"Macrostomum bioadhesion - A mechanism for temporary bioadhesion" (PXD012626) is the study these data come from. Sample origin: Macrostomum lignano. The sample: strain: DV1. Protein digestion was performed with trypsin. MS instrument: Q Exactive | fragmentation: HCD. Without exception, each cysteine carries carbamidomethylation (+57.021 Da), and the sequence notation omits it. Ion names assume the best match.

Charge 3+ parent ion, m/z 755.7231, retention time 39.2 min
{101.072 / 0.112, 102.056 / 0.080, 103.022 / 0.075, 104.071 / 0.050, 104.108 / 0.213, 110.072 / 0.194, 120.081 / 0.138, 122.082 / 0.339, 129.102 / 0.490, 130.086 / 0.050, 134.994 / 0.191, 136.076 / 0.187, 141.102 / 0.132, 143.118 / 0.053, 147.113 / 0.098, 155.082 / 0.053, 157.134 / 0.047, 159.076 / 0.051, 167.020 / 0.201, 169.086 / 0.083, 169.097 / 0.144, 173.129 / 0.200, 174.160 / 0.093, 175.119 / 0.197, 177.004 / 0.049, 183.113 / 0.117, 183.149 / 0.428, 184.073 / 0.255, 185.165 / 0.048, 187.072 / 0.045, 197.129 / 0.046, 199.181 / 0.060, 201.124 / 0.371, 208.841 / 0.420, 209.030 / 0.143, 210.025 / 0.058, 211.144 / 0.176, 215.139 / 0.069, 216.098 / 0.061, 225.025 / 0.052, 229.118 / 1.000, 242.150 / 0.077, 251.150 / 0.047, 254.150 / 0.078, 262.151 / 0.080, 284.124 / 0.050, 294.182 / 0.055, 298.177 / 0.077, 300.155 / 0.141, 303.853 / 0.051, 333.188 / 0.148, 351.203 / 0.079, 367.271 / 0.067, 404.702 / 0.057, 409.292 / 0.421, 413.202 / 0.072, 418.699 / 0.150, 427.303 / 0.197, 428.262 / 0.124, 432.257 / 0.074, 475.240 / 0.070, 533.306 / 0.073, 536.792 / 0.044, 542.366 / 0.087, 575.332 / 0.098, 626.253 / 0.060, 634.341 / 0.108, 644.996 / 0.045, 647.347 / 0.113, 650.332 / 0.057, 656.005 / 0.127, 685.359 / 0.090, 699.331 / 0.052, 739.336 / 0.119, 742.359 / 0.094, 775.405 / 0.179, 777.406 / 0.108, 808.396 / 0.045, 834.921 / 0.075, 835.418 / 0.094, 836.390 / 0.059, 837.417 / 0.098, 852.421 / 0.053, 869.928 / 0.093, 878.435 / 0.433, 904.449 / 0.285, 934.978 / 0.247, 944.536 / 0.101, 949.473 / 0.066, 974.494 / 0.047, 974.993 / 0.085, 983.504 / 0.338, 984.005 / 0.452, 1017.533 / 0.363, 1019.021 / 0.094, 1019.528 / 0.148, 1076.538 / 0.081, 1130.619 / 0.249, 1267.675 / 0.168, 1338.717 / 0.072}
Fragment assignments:
y1	175.12
y2	262.15
y3	333.19
y4	432.26
y5	533.31
y6	647.35
y7	775.41
y8	904.45
y9	1017.53
y10	1130.62
y11	1267.68
y11++	634.34
y12	1338.72
y14++	777.41
y15++	834.92
y16++	878.44
y17++	934.98
y18++	983.50
y18+++	656.01
y19++	1019.02
y20++	1076.54
b2	229.12
b3	300.16
y16-NH3++	869.93
y18-H2O++	974.49
y18-NH3++	974.99
a2	201.12
internal-DAP	284.12
internal-PLS	298.18
internal-PLSD	413.20
Q immonium	101.07
E immonium	102.06
H immonium	110.07
y15++ isotope	835.42
y18++ isotope	984.01
y19++ isotope	1019.53
Suggested sequence: IDAPLSDSQAHLIEQNTVASR (prob. 99%)
Cleavages seen: 19 of 20 | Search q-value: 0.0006 | Neutral mass: 2264.147 Da | Residues whose order the peaks leave open: S8-Q9